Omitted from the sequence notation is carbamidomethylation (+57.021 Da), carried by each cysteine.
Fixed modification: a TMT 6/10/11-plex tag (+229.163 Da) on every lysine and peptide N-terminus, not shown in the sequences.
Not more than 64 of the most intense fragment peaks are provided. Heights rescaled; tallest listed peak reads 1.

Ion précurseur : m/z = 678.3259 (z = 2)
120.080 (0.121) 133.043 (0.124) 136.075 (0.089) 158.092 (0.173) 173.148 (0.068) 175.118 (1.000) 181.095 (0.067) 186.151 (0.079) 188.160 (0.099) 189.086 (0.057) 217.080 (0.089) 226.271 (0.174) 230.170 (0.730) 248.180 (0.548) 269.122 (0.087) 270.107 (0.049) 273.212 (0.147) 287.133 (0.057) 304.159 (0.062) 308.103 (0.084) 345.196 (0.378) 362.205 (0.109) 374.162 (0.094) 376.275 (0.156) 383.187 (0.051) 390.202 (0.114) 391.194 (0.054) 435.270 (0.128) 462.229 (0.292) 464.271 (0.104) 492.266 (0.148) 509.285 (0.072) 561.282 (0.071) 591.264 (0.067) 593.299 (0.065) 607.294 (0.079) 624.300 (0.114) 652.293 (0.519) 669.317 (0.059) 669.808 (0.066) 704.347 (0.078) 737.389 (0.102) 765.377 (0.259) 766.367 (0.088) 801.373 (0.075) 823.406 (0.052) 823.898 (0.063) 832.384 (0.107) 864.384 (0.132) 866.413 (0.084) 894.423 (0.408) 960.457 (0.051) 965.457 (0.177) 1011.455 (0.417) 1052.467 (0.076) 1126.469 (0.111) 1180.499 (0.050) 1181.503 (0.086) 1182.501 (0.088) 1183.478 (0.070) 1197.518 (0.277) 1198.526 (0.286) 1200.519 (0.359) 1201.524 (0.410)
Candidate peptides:
1. DFCIEASER - 0.99
Elemental formula: C54[13C]4H91N14[15N]O20S
Monoisotopic mass: 1354.6390 Da
Mass error: -1.3 ppm
Matched intensity: 55%
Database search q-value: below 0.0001
Stretches of unproven order: none
Matched peaks:
- 120.080: imm F
- 133.043: imm C(cam)
- 158.092: y1-NH3
- 175.118: y1
- 189.086: SE-CO internal
- 217.080: SE internal
- 230.170: whole tag
- 287.133: y2-NH3
- 304.159: y2
- 308.103: FC internal
- 345.196: b1
- 374.162: y3-NH3
- 391.194: y3
- 462.229: y4
- 464.271: a2
- 492.266: b2
- 624.300: a3
- 652.293: b3
- 669.317: precursor-H2O++
- 669.808: precursor-NH3++
- 704.347: y6
- 765.377: b4
- 864.384: y7
- 894.423: b5
- 965.457: b6
- 1011.455: y8

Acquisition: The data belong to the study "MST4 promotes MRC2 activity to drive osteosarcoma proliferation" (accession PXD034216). In terms of species, the sample is from Homo sapiens. Recorded for this sample: strain: SaOS-2; material: osteosarcoma cells; tmt mix: MST4 overexpression and empty vector control, three replicates each. The protease here was trypsin. Which instrument and fragmentation? Orbitrap Fusion and HCD.